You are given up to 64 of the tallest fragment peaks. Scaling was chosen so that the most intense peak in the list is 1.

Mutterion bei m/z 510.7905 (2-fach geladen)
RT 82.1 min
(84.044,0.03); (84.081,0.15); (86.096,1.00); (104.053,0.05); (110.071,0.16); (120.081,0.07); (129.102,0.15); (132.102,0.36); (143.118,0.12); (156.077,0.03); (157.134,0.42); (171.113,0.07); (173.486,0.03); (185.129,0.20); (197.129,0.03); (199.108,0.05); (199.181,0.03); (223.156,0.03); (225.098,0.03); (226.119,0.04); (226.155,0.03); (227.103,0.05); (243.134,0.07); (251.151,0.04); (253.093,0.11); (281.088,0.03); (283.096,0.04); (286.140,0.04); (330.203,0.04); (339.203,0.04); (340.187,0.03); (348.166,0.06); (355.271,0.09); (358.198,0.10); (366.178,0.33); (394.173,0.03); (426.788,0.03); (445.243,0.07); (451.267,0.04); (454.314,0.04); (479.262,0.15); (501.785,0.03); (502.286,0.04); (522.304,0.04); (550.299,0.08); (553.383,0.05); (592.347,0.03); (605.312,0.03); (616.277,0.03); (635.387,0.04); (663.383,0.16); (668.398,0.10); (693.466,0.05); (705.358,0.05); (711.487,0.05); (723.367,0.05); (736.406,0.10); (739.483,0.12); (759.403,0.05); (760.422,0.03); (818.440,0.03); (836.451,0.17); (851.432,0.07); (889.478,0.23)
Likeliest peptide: ALIDHLPEI [confident, 99%]
Chemical formula: C47H77N11O14; Precursor mass error: +1.3 ppm; Matched intensity: 67%; Order not fixed by the main ion series: A1-L2, D4-H5, P7-E8
Fragment annotation:
(84.044,0.03) imm(E-H2O); (84.081,0.15) ?; (86.096,1.00) imm(L/I); (104.053,0.05) ?; (110.071,0.16) imm(H); (120.081,0.07) ?; (129.102,0.15) ?; (132.102,0.36) y(1); (143.118,0.12) ?; (156.077,0.03) ?; (157.134,0.42) a(2); (171.113,0.07) ?; (173.486,0.03) ?; (185.129,0.20) b(2); (197.129,0.03) ?; (199.108,0.05) int(PE-CO); (199.181,0.03) ?; (223.156,0.03) int(HL-CO); (225.098,0.03) int(DH-CO); (226.119,0.04) ?; (226.155,0.03) ?; (227.103,0.05) int(PE); (243.134,0.07) y(2)-H2O; (251.151,0.04) int(HL); (253.093,0.11) int(DH); (281.088,0.03) ?; (283.096,0.04) ?; (286.140,0.04) ?; (330.203,0.04) ?; (339.203,0.04) ?; (340.187,0.03) y(3)-H2O; (348.166,0.06) ?; (355.271,0.09) ?; (358.198,0.10) y(3); (366.178,0.33) int(IDH); (394.173,0.03) ?; (426.788,0.03) ?; (445.243,0.07) b(8)^2+; (451.267,0.04) ?; (454.314,0.04) ?; (479.262,0.15) int(LIDH); (501.785,0.03) prec-H2O^2+; (502.286,0.04) prec-H2O^2+ isotope; (522.304,0.04) a(5); (550.299,0.08) b(5); (553.383,0.05) ?; (592.347,0.03) ?; (605.312,0.03) ?; (616.277,0.03) ?; (635.387,0.04) a(6); (663.383,0.16) b(6); (668.398,0.10) ?; (693.466,0.05) ?; (705.358,0.05) y(6)-H2O; (711.487,0.05) ?; (723.367,0.05) y(6); (736.406,0.10) ?; (739.483,0.12) ?; (759.403,0.05) ?; (760.422,0.03) ?; (818.440,0.03) y(7)-H2O; (836.451,0.17) y(7); (851.432,0.07) ?; (889.478,0.23) b(8)

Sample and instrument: Sample species: Homo sapiens. Sample conditions: run type: fraction series; strain: SK-N-MC expressing HLA-A*02:01; material: cells; health: Ewing sarcoma; treatment: interferon gamma; dose: 100 IU/mL; time: 24 h; extract: HLA class I peptides (bb7.2 immunoprecipitation); fraction: 8. Keep in mind that nobody digested this sample with a protease before measuring it. Instrument: Orbitrap Fusion (fragmentation by HCD).